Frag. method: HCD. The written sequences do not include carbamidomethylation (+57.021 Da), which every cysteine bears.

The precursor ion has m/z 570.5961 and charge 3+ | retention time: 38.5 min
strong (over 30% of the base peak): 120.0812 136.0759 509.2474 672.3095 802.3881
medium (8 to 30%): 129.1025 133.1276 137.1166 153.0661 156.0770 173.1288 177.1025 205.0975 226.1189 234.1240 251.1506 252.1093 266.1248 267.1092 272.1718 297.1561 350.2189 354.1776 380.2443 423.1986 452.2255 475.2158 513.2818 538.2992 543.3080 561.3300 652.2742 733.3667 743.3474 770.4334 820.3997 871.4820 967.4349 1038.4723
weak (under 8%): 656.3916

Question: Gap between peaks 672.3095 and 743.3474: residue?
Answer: The gap equals 71.0379 and corresponds to alanine (A), which has a residue mass of 71.0371.

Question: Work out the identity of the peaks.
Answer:
156.0770  y1
452.2255  y4
509.2474  y5
672.3095  y6
743.3474  y7
251.1506  b2
350.2189  b3
513.2818  b4
733.3667  b6
820.3997  b7
967.4349  b8
1038.4723  b9
266.1248  y2-H2O
267.1092  y2-NH3
802.3881  b7-H2O
475.2158  b8-H2O²⁺
226.1189  int. GPA
297.1561  int. PAQ
354.1776  int. GPAQ
136.0759  Imm-Y

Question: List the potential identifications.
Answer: IHVYGYSM[+15.9949]AYGPAQH
Chance of being right: 0.99